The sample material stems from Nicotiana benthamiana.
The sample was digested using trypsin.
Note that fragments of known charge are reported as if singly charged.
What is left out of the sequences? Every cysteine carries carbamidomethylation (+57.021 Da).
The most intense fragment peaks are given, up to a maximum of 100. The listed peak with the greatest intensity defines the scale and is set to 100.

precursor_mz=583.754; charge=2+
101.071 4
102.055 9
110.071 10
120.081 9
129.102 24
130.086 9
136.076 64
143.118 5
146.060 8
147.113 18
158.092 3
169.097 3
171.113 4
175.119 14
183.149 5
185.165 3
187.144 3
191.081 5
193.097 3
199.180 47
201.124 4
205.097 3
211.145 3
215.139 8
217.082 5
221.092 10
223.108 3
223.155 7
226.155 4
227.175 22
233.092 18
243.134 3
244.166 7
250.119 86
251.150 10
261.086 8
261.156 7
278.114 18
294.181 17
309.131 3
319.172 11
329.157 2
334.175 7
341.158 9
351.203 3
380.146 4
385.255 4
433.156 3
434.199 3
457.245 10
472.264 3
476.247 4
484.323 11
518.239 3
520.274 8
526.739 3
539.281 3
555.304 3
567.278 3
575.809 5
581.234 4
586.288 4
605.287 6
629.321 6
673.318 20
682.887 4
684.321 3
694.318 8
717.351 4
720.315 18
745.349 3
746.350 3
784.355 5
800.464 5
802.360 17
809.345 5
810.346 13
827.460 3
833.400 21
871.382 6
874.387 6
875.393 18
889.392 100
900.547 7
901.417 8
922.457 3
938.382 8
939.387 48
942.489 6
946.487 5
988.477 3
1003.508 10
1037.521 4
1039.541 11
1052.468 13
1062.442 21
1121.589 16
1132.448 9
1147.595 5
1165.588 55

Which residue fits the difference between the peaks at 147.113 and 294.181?
Taking the difference yields 147.068, in agreement with phenylalanine (F), residue mass 147.068.

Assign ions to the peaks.
147.11 = y1+ | 294.18 = y2+ | 457.25 = y3+ | 586.29 = y4+ | 673.32 = y5+ | 802.36 = y6+ | 889.39 = y7+ | 278.11 = b2+ | 129.10 = y1-H2O+ | 130.09 = y1-NH3+ | 784.36 = y6-H2O+ | 871.38 = y7-H2O+ | 261.09 = b2-NH3+ | 250.12 = a2+ | 380.15 = internal YSE | 433.16 = internal SESE | 102.06 = imm(E) | 120.08 = imm(F) | 136.08 = imm(Y)

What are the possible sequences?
{"NYSESEYFK": "very strong"}

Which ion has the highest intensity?
Identity of m/z 889.392: y7+ - the last 7 residues (SESEYFK), charge 1+.

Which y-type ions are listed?
y1, y2, y3, y4, y5, y6 and y7.

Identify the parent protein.
Chromatin-remodeling complex ATPase chain (LOC104215324, A0A1U7VNC9, Nicotiana sylvestris), residues 741 to 749 (not unique: other genes encoding it, 3).